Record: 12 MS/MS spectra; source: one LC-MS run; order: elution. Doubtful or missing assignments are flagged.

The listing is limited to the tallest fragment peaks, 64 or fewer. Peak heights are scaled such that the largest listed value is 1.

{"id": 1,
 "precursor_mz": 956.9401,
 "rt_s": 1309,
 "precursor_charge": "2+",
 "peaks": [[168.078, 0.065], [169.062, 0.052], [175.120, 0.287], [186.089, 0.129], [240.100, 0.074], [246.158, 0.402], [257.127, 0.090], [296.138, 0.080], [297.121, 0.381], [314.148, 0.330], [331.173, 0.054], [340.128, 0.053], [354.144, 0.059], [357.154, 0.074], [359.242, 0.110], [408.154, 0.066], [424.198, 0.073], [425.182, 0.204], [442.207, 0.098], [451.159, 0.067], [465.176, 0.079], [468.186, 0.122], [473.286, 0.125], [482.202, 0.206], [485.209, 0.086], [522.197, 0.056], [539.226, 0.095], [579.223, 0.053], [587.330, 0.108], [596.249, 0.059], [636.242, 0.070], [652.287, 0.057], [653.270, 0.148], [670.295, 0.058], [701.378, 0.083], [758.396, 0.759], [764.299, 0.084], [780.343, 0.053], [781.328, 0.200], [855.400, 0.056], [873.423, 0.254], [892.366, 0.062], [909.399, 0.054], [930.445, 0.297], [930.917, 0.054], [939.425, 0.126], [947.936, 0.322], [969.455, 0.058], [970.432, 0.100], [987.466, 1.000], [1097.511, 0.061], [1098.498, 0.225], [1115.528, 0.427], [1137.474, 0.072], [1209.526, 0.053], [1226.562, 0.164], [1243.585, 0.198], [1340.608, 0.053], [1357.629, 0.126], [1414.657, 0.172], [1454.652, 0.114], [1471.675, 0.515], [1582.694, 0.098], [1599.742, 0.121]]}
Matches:
  QGQQGGNQQGGN[+0.9840]GNNNIAR (confidence 0.99)
Precursor error: +6.5 ppm | Measured neutral mass: 1911.866 Da
Peak annotations: 168.08 b2-H2O, 169.06 b2-NH3, 175.12 y1, 186.09 b2, 246.16 y2, 257.13 QQ internal, 296.14 b3-H2O, 297.12 b3-NH3, 314.15 b3, 357.15 QGGN internal, 359.24 y3, 424.20 b4-H2O, 425.18 b4-NH3, 442.21 b4, 473.29 y4, 482.20 b5-NH3, 539.23 b6-NH3, 587.33 y5, 652.29 b7-H2O, 653.27 b7-NH3, 670.30 b7, 701.38 y6, 758.40 y7, 780.34 b8-H2O, 781.33 b8-NH3, 873.42 y8, 930.45 y9, 947.94 precursor-H2O++, 970.43 y10-NH3, 987.47 y10, 1098.50 y11-NH3, 1115.53 y11, 1137.47 b12-H2O, 1226.56 y12-NH3, 1243.59 y12, 1340.61 y13-NH3, 1357.63 y13, 1414.66 y14, 1454.65 y15-NH3, 1471.68 y15, 1582.69 y16-NH3, 1599.74 y16

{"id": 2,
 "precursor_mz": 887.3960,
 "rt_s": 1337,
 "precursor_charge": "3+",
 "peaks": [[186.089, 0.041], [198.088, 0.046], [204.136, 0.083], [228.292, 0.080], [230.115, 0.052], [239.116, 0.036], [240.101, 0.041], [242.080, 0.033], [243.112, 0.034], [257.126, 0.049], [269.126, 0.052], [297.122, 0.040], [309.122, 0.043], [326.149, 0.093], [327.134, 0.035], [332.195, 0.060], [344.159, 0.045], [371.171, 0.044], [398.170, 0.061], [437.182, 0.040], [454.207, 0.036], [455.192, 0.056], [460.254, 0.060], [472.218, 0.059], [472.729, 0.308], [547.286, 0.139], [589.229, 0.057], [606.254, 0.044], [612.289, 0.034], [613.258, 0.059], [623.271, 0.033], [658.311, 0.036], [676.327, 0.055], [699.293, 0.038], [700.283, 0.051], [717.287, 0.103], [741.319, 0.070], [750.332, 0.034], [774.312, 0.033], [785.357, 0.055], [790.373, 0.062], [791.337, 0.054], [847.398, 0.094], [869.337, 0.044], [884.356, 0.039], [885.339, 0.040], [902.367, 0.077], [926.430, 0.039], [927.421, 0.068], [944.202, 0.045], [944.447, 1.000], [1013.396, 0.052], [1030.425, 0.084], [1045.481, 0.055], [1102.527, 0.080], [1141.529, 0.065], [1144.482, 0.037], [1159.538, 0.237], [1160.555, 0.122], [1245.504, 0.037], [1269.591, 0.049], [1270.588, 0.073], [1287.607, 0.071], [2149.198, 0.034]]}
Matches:
  N[+0.9840]SGSGGQQGQQGGTQQGGTPGNESQQGK (confidence 0.90)
  NSGSGGQ[+0.9840]QGQQGGTQQGGTPGNESQQGK (confidence 0.05)
Precursor error: +7.8 ppm | Measured neutral mass: 2659.166 Da
Peak annotations (top candidate): 186.09 GQ internal, 204.14 y2, 230.12 TQ internal, 242.08 b3-H2O, 243.11 GGQ internal, 257.13 QQ internal, 269.13 PGN internal, 326.15 SQQ-H2O internal, 332.20 y3, 344.16 SQQ internal, 371.17 GGQQ internal, 398.17 PGNE internal, 460.25 y4, 472.73 y9++, 547.29 y5, 589.23 b7, 613.26 PGNESQ internal, 658.31 y6-H2O, 676.33 y6, 717.29 b8, 750.33 y15-NH3++, 774.31 b9, 790.37 y7, 847.40 y8, 884.36 b10-H2O, 885.34 b10-NH3, 902.37 b10, 926.43 y9-H2O, 927.42 y9-NH3, 944.45 y9, 1013.40 b11-NH3, 1030.43 b11, 1045.48 y10, 1102.53 y11, 1141.53 y12-H2O, 1144.48 b13, 1159.54 y12, 1245.50 b14, 1269.59 y13-H2O, 1270.59 y13-NH3, 1287.61 y13

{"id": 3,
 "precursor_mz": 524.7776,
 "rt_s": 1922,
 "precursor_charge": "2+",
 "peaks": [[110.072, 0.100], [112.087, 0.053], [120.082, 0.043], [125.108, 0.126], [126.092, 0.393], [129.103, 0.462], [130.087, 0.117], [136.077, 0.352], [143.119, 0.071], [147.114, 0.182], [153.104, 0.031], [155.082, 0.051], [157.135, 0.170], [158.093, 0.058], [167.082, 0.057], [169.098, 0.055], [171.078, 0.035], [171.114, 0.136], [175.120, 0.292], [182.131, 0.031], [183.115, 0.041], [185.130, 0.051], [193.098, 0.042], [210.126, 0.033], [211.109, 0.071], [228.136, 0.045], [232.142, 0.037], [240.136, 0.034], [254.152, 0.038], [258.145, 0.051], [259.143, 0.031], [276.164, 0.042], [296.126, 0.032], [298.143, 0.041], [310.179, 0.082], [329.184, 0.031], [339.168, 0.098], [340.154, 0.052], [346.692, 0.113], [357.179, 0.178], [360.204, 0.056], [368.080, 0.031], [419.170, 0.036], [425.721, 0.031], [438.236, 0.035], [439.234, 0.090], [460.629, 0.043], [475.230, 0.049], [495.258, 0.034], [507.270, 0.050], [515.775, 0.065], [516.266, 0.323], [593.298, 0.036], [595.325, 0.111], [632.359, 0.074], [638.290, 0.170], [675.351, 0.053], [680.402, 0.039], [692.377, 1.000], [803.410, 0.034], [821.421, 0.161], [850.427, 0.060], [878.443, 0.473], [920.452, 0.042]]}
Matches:
  [+42.0106]-KGEPGVYTR (confidence 0.90)
Precursor error: +5.5 ppm | Measured neutral mass: 1047.541 Da
Peak annotations: 112.09 imm. R-NH3, 136.08 imm. Y, 143.12 a1, 155.08 PG internal, 158.09 y1-NH3, 171.11 b1, 175.12 y1, 210.13 b2-H2O, 211.11 b2-NH3, 228.14 b2, 254.15 PGV internal, 259.14 y2-NH3, 329.18 a3, 339.17 b3-H2O, 340.15 b3-NH3, 346.69 y6++, 357.18 b3, 439.23 y3, 515.78 precursor-H2O++, 516.27 precursor-NH3++, 593.30 b6-NH3, 595.33 y5, 675.35 y6-NH3, 692.38 y6, 803.41 y7-H2O, 821.42 y7, 878.44 y8

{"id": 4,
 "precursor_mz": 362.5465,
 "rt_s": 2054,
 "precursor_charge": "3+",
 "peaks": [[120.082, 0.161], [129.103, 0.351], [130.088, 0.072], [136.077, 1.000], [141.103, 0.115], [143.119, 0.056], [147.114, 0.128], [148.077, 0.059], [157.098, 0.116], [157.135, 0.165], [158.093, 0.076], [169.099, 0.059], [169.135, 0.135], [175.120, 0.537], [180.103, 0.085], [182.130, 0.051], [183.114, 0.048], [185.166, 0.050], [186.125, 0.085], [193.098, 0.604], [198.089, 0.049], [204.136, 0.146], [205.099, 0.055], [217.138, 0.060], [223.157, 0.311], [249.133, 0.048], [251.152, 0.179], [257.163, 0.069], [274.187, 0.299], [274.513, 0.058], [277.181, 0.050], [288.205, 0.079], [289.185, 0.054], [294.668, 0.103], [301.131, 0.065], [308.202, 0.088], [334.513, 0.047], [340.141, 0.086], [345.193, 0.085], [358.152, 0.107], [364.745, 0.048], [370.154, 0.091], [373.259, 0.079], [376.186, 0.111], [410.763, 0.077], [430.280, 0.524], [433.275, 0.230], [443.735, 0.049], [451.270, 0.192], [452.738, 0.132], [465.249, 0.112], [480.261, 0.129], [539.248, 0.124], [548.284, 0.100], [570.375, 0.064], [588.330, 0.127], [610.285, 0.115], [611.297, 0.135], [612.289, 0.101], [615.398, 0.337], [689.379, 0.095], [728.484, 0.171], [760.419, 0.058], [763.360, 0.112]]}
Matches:
  GYHIK[+57.0215]GVVR (confidence 0.90)
Precursor error: +3.2 ppm | Measured neutral mass: 1084.618 Da
Peak annotations: 129.10 GV-CO internal, 136.08 imm. Y, 157.10 GV internal, 158.09 y1-NH3, 175.12 y1, 193.10 a2, 223.16 HI-CO internal, 251.15 HI internal, 257.16 y2-NH3, 274.19 y2, 289.19 y7+++, 301.13 YH internal, 308.20 y5++, 340.14 b3-H2O, 358.15 b3, 364.75 y6++, 373.26 y3, 430.28 y4, 433.28 y7++, 615.40 y5, 728.48 y6

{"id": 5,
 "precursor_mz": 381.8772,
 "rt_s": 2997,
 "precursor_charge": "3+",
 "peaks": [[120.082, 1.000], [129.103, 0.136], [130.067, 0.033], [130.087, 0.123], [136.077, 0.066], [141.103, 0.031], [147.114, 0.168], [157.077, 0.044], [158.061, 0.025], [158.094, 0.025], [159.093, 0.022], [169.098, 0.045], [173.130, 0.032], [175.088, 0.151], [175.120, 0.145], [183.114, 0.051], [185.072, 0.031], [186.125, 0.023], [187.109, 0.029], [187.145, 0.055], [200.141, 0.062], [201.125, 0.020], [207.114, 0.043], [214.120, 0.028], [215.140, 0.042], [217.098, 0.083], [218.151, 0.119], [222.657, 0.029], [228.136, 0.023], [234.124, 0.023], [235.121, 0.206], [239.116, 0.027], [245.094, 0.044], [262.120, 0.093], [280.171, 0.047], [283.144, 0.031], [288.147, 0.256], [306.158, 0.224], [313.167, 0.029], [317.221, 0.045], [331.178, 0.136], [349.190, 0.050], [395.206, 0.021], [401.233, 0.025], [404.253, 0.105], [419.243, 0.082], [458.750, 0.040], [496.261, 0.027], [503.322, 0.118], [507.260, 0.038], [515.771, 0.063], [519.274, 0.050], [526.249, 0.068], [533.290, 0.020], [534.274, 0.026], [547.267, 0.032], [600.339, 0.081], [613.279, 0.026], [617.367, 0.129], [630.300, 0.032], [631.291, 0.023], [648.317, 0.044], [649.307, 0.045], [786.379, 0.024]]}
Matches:
  INIEDDRIR (confidence 0.70)
  something unlisted (confidence 0.30)
Measured neutral mass: 1142.610 Da
Peak annotations: 158.09 y1-NH3, 175.12 y1, 200.14 a2, 222.66 y3++, 228.14 b2, 280.17 y4++, 458.75 y7++, 507.26 y8-NH3++, 515.77 y8++, 786.38 y6-NH3

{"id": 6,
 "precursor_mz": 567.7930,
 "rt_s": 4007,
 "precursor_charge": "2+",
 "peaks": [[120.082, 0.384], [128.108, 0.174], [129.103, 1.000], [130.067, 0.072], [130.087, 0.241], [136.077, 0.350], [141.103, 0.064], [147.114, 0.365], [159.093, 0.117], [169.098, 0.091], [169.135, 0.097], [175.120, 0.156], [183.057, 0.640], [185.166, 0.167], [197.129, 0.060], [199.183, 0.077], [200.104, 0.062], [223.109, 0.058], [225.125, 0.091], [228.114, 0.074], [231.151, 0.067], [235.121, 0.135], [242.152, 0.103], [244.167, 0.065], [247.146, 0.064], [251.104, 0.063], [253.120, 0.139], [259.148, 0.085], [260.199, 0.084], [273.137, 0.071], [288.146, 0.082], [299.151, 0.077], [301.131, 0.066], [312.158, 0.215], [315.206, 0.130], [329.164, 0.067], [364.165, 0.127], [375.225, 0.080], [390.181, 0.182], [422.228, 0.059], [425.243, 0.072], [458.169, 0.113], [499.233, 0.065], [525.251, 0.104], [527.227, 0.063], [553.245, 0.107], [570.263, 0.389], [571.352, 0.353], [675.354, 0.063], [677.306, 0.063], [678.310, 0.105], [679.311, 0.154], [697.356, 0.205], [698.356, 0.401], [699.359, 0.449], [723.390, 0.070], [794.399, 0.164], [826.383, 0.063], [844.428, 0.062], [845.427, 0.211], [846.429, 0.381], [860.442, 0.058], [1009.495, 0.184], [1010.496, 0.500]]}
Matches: unassigned
Measured neutral mass: 1133.571 Da

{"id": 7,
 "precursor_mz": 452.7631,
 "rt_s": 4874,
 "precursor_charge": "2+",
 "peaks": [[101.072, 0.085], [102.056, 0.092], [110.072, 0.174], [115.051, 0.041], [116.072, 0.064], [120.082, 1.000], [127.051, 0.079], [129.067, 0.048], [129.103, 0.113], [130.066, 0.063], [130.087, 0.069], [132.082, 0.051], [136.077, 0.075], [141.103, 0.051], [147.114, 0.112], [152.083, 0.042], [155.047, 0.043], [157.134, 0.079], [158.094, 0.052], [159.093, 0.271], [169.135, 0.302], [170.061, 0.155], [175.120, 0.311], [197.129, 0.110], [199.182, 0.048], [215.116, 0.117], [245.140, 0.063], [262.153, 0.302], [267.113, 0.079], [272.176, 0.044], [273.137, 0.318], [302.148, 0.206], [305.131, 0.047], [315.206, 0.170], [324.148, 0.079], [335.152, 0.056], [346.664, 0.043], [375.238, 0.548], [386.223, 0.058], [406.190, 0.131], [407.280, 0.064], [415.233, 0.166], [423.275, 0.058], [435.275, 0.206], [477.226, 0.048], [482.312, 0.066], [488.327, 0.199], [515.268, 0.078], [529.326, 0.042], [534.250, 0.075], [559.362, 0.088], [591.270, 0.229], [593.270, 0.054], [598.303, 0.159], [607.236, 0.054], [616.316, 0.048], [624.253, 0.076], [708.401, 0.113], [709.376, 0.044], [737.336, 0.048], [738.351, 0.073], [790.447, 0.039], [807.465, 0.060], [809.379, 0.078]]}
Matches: no confident match
Measured neutral mass: 903.512 Da

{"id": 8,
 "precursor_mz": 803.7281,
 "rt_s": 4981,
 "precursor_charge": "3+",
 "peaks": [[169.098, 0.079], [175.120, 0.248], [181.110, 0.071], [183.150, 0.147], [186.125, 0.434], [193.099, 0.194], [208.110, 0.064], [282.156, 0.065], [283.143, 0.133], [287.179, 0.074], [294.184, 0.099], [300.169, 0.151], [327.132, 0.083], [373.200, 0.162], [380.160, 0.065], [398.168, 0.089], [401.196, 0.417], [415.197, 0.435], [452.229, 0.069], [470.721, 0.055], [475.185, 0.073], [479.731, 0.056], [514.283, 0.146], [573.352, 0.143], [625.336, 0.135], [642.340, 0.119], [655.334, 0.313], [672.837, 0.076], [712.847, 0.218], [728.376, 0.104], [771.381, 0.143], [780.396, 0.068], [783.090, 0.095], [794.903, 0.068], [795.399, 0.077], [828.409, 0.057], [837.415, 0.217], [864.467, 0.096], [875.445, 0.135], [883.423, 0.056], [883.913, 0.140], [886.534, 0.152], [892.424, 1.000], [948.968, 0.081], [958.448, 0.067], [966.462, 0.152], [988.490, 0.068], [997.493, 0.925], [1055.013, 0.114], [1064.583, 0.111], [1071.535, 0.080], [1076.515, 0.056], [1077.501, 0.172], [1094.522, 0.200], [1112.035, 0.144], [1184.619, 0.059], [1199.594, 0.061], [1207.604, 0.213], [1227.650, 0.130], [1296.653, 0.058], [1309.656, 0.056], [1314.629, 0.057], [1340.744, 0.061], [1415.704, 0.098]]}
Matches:
  GKNDPIPFDDSQGFTTDELRR with an M+1 precursor (confidence 0.90)
Measured neutral mass: 2408.162 Da (M+1 peak)
Peak annotations: 169.10 b2-NH3, 175.12 y1, 186.13 b2, 282.16 b3-H2O, 283.14 b3-NH3, 287.18 y4++, 300.17 b3, 327.13 NDP internal, 398.17 b4-NH3, 415.20 b4, 475.19 PFDD internal, 573.35 y4, 625.34 b6, 655.33 y11++, 712.85 y12++, 883.42 y15-H2O++, 883.91 y15-NH3++, 892.42 y15++, 948.97 y16++, 988.49 y17-H2O++, 997.49 y17++, 1055.01 y18++, 1112.04 y19++, 1309.66 y11

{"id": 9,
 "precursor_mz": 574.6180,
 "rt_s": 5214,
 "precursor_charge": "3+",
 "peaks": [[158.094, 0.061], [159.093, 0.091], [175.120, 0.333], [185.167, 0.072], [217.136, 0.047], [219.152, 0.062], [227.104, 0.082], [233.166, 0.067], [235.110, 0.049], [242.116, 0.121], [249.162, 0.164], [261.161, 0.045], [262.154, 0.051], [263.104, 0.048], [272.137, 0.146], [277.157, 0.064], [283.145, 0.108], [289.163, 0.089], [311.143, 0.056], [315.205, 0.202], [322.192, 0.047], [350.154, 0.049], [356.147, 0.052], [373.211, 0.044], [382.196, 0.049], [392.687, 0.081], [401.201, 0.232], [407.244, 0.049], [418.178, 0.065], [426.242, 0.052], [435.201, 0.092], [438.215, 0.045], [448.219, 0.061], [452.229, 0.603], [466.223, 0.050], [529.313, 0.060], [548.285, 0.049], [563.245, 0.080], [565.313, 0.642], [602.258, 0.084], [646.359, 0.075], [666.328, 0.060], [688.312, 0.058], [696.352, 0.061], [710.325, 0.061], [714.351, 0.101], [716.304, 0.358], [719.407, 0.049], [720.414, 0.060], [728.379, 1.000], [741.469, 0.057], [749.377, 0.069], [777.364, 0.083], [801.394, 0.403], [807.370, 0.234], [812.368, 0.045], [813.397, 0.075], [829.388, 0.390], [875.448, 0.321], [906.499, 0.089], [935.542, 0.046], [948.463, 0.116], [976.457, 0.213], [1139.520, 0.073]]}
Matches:
  MLHAFNVTPFDGESR with an M+1 precursor (confidence 0.80)
  something unlisted (confidence 0.20)
Measured neutral mass: 1720.832 Da (M+1 peak)
Peak annotations: 158.09 y1-NH3, 175.12 y1, 217.14 a2, 262.15 y2, 382.20 b3, 448.22 y4, 563.25 y5, 714.35 b6, 807.37 y7

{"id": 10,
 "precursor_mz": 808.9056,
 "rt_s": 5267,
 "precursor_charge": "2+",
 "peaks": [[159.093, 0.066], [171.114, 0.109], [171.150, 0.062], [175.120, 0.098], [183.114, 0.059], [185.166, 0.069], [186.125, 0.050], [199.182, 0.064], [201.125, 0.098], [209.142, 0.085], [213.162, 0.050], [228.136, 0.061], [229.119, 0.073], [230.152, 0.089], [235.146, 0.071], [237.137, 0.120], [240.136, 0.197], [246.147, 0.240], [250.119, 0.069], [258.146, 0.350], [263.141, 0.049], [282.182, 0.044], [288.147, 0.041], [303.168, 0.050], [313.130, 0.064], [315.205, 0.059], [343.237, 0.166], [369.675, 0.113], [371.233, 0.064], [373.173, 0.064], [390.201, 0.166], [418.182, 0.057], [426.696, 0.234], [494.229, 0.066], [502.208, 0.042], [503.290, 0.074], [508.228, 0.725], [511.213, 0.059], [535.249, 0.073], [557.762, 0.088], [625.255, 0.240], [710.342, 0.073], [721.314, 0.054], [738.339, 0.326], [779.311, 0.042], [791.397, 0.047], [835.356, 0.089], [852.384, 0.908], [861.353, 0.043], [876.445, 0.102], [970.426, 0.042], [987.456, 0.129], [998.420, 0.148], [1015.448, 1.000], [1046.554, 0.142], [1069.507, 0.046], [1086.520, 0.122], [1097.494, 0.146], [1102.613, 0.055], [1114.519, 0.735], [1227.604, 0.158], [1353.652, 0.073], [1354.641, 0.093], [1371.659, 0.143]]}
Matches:
  HVC[+57.0215]NNLNYVISGIN (confidence 0.90)
Precursor error: +11.7 ppm | Measured neutral mass: 1615.797 Da | Cleavage: one end was not made by the enzyme
Peak annotations: 171.11 GI internal, 183.11 IS-H2O internal, 185.17 VI-CO internal, 201.13 IS internal, 209.14 a2, 213.16 VI internal, 228.14 y2-H2O, 229.12 y2-NH3, 235.15 YV-CO internal, 237.14 b2, 240.14 ISG-H2O internal, 246.15 y2, 258.15 ISG internal, 263.14 YV internal, 303.17 y3, 371.23 ISGI internal, 373.17 y4-NH3, 390.20 y4, 418.18 b7-NH3++, 426.70 b7++, 502.21 C[+57.0215]NNL internal, 503.29 y5, 508.23 b8++, 511.21 b4, 557.76 b9++, 625.26 b5, 710.34 a6, 721.31 b6-NH3, 738.34 b6, 835.36 b7-NH3, 852.38 b7, 987.46 a8, 998.42 b8-NH3, 1015.45 b8, 1086.52 a9, 1097.49 b9-NH3, 1114.52 b9, 1227.60 b10, 1353.65 b12-H2O, 1354.64 b12-NH3, 1371.66 b12

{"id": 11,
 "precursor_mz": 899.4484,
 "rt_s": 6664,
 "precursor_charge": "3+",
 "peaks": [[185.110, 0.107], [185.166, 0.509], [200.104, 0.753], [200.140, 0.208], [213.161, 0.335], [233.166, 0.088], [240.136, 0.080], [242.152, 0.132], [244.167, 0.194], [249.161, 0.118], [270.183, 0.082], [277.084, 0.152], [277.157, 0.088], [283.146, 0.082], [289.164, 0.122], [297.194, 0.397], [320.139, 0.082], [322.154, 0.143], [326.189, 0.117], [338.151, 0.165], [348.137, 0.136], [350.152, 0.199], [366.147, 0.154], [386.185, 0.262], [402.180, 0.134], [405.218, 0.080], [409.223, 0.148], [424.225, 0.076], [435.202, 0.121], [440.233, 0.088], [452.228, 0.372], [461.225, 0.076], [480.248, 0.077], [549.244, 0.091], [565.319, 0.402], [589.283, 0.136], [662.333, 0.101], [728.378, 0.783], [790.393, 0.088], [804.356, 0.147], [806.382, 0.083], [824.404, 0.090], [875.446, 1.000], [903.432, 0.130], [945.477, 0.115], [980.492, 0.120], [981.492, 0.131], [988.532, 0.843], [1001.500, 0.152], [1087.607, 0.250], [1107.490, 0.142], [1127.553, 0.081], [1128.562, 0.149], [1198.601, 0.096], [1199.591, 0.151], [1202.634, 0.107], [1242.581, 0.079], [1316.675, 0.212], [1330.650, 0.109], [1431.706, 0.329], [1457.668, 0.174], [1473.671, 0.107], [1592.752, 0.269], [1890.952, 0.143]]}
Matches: no reliable match
Measured neutral mass: 2695.323 Da

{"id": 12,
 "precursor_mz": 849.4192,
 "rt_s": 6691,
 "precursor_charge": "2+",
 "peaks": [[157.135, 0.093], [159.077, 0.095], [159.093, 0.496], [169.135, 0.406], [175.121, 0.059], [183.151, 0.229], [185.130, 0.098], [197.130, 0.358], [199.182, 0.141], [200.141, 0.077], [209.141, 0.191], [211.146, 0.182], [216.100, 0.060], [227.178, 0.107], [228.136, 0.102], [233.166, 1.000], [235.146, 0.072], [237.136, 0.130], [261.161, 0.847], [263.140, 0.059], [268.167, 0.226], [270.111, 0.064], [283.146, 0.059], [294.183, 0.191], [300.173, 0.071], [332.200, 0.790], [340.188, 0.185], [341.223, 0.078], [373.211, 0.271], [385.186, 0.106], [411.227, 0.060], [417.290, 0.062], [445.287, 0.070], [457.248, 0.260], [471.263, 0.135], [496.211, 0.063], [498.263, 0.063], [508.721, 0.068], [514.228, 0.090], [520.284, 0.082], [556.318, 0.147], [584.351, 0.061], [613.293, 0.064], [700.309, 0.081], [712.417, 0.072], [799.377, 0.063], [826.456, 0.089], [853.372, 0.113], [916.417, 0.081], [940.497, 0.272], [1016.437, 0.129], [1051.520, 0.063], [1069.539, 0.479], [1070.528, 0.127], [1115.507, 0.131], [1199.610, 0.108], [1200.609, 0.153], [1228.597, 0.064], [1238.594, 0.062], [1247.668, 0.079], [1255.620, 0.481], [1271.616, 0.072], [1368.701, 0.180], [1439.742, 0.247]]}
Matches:
  VYNQDQVSIMFPVAS (confidence 0.60)
  something unlisted (confidence 0.40)
Measured neutral mass: 1696.824 Da
Peak annotations: 159.08 y2-H2O, 235.15 a2, 263.14 b2, 373.21 y4, 520.28 y5, 916.42 b8-H2O

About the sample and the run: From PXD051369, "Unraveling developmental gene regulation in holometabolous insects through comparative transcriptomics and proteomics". Species: Bombyx mori. Sample conditions: material: whole animal; time: egg, freshly laid (white); stage: egg. Enzyme used for proteolysis: trypsin. Instrument: Orbitrap Exploris 480, HCD.